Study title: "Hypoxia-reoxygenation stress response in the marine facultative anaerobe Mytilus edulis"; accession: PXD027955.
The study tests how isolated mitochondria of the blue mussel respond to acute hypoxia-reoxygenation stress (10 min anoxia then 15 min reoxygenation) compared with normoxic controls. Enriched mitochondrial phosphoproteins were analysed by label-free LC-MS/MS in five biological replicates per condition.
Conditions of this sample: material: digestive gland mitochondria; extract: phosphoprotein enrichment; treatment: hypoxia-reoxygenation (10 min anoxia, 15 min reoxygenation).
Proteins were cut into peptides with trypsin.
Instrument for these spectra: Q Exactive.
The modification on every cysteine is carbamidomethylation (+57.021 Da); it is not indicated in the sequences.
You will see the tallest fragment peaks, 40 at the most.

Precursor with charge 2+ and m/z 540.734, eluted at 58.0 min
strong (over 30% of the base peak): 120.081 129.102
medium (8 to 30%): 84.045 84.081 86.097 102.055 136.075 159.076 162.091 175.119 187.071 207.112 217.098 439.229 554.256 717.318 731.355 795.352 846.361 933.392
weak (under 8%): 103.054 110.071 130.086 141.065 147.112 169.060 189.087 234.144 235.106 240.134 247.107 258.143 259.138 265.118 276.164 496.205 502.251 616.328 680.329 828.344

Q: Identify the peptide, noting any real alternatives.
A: FSEYDYTR
Chance of being right: 99%

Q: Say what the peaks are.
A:
175.12  y1
276.16  y2
439.23  y3
554.26  y4
717.32  y5
846.36  y6
933.39  y7
235.11  b2
259.14  y2-17
828.34  y6-18
217.10  b2-18
207.11  a2
247.11  internal YT-18
265.12  internal YT
84.05  immonium E-18
102.06  immonium E
120.08  immonium F
136.08  immonium Y

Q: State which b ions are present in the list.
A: b2.

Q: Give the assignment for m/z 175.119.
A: Assignment for m/z 175.119: y1, i.e. the last residue (R), charge 1+.

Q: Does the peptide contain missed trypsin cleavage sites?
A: No, none.